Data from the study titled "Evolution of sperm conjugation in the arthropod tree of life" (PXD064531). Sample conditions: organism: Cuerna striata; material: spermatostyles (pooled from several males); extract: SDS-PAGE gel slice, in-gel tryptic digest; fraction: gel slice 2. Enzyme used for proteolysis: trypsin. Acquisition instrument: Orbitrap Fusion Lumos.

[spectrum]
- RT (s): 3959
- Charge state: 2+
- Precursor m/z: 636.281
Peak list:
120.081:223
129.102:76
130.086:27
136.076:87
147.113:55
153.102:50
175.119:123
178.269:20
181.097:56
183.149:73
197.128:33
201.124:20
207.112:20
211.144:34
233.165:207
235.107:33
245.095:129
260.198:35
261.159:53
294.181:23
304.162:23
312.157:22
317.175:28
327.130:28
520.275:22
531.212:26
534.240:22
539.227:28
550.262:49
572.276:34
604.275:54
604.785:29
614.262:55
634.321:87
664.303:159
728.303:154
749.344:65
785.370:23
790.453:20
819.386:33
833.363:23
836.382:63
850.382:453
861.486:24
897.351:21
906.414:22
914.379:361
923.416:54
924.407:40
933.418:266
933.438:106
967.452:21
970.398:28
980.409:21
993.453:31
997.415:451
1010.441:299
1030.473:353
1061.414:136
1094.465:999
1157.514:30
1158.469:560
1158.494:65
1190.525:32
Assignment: LPM(+15.99)WNM(+15.99)YER - 99%
Calculated monoisotopic mass: 1270.5475 Da | Bond coverage: 7 of 8 | From protein: Cytosol aminopeptidase (g.22067, A0A1B6F8M8) | Residues: 452-460 | Residues the ladder does not order: M6-Y7
Identified fragments:
1094.465 y8-CH4SO
1158.469 y8
850.382 y6-CH4SO
997.415 y7-CH4SO
914.379 y6
664.303 y5-CH4SO
728.303 y5
1061.414 y7
175.119 y1
136.076 Imm-Y
183.149 a2
614.262 y4
550.262 y4-CH4SO
211.144 b2
531.212 y7++
294.181 b3-CH4SO
304.162 y2
897.351 y6-NH3